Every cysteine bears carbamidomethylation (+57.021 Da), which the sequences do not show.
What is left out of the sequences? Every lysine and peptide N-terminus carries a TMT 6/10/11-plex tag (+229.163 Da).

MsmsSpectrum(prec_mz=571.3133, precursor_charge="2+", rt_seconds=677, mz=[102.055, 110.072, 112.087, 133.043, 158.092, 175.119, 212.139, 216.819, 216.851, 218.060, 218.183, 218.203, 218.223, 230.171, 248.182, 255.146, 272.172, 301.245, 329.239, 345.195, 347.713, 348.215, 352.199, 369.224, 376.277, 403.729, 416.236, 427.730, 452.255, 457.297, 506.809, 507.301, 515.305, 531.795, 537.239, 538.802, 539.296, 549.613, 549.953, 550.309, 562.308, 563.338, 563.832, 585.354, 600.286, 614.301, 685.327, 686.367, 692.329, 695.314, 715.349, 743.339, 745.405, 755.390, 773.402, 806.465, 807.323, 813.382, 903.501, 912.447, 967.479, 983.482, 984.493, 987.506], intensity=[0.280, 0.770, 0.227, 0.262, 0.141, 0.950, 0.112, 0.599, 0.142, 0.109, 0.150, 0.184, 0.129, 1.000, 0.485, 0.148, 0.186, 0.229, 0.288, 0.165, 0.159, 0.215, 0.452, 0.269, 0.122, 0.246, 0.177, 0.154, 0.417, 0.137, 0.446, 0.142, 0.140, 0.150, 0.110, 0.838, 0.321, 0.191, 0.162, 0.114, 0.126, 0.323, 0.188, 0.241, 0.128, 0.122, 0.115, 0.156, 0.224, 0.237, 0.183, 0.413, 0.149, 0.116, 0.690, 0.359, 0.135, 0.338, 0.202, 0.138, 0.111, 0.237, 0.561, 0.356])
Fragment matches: 112.087 imm R-NH3, 158.092 y1-NH3, 175.119 y1, 230.171 cleaved tag, 255.146 y2-NH3, 272.172 y2, 301.245 a1, 329.239 b1, 352.199 y3-NH3, 369.224 y3, 457.297 b2, 562.308 precursor-H2O²⁺, 685.327 y7, 686.367 b5, 745.405 a6, 755.390 b6-H2O, 773.402 b6, 813.382 y8
Best hit: VQDGGSPPR (99%)
Modifications: only the fixed ones
Error: +2.6 ppm
Intensity explained: 33%
Cleavages seen: 6 of 8

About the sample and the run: This sample is of Rattus norvegicus origin. Sample details: material: adenohypophysis; multiplexed conditions: negative control and GnRH (gonadorelin) treated. The digesting enzyme was trypsin. Spectra were recorded on Q Exactive HF using HCD fragmentation.